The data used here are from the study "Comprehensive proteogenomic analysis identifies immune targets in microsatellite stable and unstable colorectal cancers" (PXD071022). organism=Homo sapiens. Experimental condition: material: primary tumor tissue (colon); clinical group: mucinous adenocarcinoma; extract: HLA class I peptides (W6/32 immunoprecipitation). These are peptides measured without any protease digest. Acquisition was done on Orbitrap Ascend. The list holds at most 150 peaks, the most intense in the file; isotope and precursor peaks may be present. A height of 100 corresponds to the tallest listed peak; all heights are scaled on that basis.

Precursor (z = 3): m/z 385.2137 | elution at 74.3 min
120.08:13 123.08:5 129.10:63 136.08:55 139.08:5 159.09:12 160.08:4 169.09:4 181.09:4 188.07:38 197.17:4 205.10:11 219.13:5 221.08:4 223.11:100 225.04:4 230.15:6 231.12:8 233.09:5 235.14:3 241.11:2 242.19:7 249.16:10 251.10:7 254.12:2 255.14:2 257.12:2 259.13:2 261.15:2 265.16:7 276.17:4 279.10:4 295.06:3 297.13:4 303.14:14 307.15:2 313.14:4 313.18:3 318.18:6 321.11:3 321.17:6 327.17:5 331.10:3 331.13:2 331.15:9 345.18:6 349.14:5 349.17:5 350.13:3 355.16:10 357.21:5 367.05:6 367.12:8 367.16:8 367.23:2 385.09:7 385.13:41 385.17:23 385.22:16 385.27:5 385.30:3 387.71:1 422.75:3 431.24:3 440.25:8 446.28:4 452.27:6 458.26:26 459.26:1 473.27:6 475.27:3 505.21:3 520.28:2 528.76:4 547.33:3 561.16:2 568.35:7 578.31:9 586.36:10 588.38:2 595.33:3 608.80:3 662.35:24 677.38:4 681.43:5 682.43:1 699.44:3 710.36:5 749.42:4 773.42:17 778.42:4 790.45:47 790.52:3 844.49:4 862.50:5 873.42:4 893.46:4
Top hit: SYLKDTKLW [99%]
Modifications: none
Calculated mass: 1152.6179 Da
Mass error: +1.2 ppm
Matched intensity: 44%
Organism: Homo sapiens
Observed mass: 1152.619 Da
Stretches of unproven order: S1-Y2
Annotation: Imm-Y at 136.08, Imm-W at 159.09, y1 at 205.10, a2 at 223.11, TK internal at 230.15, b2-H2O at 233.09, LK internal at 242.19, b2 at 251.10, y2 at 318.18, KDT-H2O internal at 327.17, KDT internal at 345.18, LKD internal at 357.21, parent+++ at 385.22, y3 at 446.28, y7++ at 452.27, LKDT internal at 458.26, LKDT internal iso1 at 459.26, KDTK internal at 473.27, b8++ at 475.27, YLKD internal at 520.28, y4 at 547.33, y5 at 662.35, y6-NH3 at 773.42, y6 at 790.45
Looks chimeric with: VYDTVFKHF, 3+, precursor 385.87. Ions: y2 at 303.14, y3 at 431.24, y4 at 578.31, y5 at 677.38, y7 at 893.46